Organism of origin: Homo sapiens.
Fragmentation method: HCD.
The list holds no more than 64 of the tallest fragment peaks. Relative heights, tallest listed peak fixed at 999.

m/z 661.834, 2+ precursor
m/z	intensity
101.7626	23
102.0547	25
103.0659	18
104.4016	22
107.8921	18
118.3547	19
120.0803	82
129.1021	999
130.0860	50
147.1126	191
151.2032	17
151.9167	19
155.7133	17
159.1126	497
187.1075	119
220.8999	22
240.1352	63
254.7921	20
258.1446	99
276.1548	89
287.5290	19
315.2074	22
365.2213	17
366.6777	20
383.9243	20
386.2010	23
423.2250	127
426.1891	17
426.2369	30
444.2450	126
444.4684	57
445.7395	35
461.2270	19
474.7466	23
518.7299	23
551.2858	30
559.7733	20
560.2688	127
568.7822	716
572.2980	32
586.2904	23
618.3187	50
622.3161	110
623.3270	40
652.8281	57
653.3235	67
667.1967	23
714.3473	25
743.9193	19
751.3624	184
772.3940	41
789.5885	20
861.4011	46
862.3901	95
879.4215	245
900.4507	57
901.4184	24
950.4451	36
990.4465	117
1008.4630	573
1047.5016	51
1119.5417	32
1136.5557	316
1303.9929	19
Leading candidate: SVKEQEAQFEK 0.99
Modifications: none
Elemental formula: C57H91N15O21
Monoisotopic mass: 1321.6514 Da
Order not shown by the fragments: none
Fragment ions:
m/z 102.0547: imm(E)
m/z 120.0803: imm(F)
m/z 129.1021: y1-H2O
m/z 130.0860: y1-NH3
m/z 147.1126: y1
m/z 159.1126: a2
m/z 187.1075: b2
m/z 258.1446: y2-H2O
m/z 276.1548: y2
m/z 315.2074: b3
m/z 386.2010: int KEQ
m/z 423.2250: y3
m/z 426.2369: b4-H2O
m/z 444.2450: b4
m/z 551.2858: y4
m/z 559.7733: y9-H2O++
m/z 560.2688: y9-NH3++
m/z 568.7822: y9++
m/z 572.2980: b5
m/z 618.3187: y10++
m/z 622.3161: y5
m/z 652.8281: parent-H2O++
m/z 653.3235: parent-NH3++
m/z 751.3624: y6
m/z 772.3940: b7
m/z 861.4011: y7-H2O
m/z 862.3901: y7-NH3
m/z 879.4215: y7
m/z 900.4507: b8
m/z 990.4465: y8-H2O
m/z 1008.4630: y8
m/z 1047.5016: b9
m/z 1119.5417: y9-NH3
m/z 1136.5557: y9